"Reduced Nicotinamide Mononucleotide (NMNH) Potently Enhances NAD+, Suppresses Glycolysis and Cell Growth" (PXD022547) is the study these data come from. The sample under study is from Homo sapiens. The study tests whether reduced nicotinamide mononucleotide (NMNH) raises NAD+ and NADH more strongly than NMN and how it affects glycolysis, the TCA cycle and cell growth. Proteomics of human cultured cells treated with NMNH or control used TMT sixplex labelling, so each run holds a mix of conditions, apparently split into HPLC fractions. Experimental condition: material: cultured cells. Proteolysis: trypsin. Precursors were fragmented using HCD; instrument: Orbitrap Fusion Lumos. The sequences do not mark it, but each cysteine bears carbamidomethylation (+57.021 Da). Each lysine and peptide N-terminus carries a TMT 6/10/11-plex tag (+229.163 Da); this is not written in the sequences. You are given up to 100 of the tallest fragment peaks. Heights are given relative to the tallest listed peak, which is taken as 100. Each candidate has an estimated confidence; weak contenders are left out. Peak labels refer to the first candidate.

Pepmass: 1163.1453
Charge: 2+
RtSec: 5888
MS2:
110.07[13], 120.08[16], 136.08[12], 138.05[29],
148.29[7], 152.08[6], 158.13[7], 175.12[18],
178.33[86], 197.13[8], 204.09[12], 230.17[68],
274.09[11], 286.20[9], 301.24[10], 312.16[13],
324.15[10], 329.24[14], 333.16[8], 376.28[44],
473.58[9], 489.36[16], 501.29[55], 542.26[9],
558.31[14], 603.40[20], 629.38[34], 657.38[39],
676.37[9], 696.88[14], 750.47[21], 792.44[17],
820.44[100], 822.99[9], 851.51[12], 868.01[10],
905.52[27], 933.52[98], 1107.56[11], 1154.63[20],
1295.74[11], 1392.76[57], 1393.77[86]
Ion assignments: 376.28 (y1); 489.36 (y2); 603.40 (y3); 750.47 (y4); 851.51 (y5); 1295.74 (y9); 1392.76 (y10); 696.88 (y10^2); 329.24 (b1); 501.29 (b3); 558.31 (b4); 657.38 (b5); 820.44 (b6); 933.52 (b7); 301.24 (a1); 629.38 (a5); 792.44 (a6); 905.52 (a7); 1154.63 (prec-17^2); 324.15 (int PPE); 542.26 (int PPEAF); 120.08 (immonium F); 136.08 (immonium Y); 230.17 (cleaved tag); 1393.77 (y10 M+1)
Call: VGDGVYLPPEAFTFNIK (prob. 99%)
Precursor error: -2.7 ppm | Matched intensity: 75% | Bonds covered: 12 of 16 | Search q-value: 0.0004 | Protein match: DNA (cytosine-5)-methyltransferase 1 (DNMT1, P26358) | Residues: 935-951 | Species: Homo sapiens | Residues the ladder does not order: G2-D3, P9-F12